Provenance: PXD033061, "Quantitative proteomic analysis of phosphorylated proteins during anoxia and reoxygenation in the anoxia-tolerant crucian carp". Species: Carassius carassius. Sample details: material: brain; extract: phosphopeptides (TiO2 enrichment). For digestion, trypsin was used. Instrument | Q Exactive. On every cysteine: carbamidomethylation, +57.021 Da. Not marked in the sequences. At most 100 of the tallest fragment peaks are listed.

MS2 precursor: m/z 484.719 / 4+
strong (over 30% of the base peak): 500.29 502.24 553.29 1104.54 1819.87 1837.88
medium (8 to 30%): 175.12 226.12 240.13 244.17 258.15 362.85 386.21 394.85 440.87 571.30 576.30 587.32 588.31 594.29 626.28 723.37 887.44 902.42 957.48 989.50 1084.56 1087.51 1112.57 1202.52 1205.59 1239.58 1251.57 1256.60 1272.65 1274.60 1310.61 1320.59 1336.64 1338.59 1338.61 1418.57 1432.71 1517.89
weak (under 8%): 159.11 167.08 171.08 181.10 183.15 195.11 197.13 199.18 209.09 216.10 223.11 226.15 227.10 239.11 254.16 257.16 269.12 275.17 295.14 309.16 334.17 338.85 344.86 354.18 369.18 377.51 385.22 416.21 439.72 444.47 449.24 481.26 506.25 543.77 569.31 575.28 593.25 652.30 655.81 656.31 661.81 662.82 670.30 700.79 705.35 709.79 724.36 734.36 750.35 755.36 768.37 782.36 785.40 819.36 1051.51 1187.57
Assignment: ERFS(ph)PPRHDM(ox)SPQQK (0.99)
Modifications: phosphorylation on S4 and oxidation on M10 | Calculated mass: 1934.8458 Da | Intensity explained: 40% | Backbone bonds with an ion: 6 of 14 | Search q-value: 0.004 | Stretches of unproven order: E1-S4, P6-D9, P12-Q13, Q14-K15
Identified fragments: 275.17: y2, 500.29: y4, 587.32: y5, 734.36: y6, 1239.58: y10, 1336.64: y11, 1202.52: b9, 257.16: y2-H2O, 258.15: y2-NH3, 386.21: y3-NH3, 569.31: y5-H2O, 1272.65: y11-CH4SO, 269.12: b2-NH3, 502.24: b4-H3PO4, 989.50: b8-H3PO4, 1104.54: b9-H3PO4, 593.25: b9-NH3++, 1251.57: b10-H3PO4, 626.28: b10-H3PO4++, 1338.59: b11-H3PO4, 1418.57: b11-H2O, 709.79: b11-H2O++, 782.36: b13-H3PO4++, 354.18: int PQQ, 506.25: int PRHD